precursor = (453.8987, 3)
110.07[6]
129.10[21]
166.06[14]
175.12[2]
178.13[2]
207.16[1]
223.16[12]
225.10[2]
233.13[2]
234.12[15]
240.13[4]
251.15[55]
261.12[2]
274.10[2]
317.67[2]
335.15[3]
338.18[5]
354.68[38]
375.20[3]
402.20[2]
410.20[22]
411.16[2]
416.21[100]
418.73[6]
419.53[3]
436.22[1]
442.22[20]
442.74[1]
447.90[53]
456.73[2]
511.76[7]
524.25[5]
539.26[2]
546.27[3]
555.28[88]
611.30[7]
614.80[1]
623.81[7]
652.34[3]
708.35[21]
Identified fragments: y(1) +R at 175.12, y(2) +C(cam) at 335.15, y(4) +YI at 611.30, y(5) +P at 708.35, y(5)++ at 354.68, y(6)++ +K at 418.73, y(8)++ +GE at 511.76, y(9)++ +S at 555.28, y(10)++ +H at 623.81, y(10)+++ at 416.21, b(2) +LH at 251.15, b(3) +S at 338.18, b(5) +GE at 524.25, b(6) +K at 652.34, b(7)++ +P at 375.20, b(8)++ +Y at 456.73, y(9)-H2O++ at 546.27, y(10)-H2O++ at 614.80, b(6)-H2O++ at 317.67, a(2) at 223.16, precursor-H2O+++ at 447.90, internal HS at 225.10, internal PY-CO at 233.13, internal PY at 261.12, internal SGE at 274.10, internal SGEK at 402.20, internal HSGE at 411.16, H immonium at 110.07
Interpretation: LHSGEKPYIC(cam)R, probability 99%
Modified residues: carbamidomethylation on C10
Formula: C59H94N18O17S
Error: -1.6 ppm
Bonds covered: 9 of 10
Precursor neutral mass: 1358.674 Da

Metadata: Conditions of this sample: run type: standard. These are HCD spectra. Source: synthetic peptides.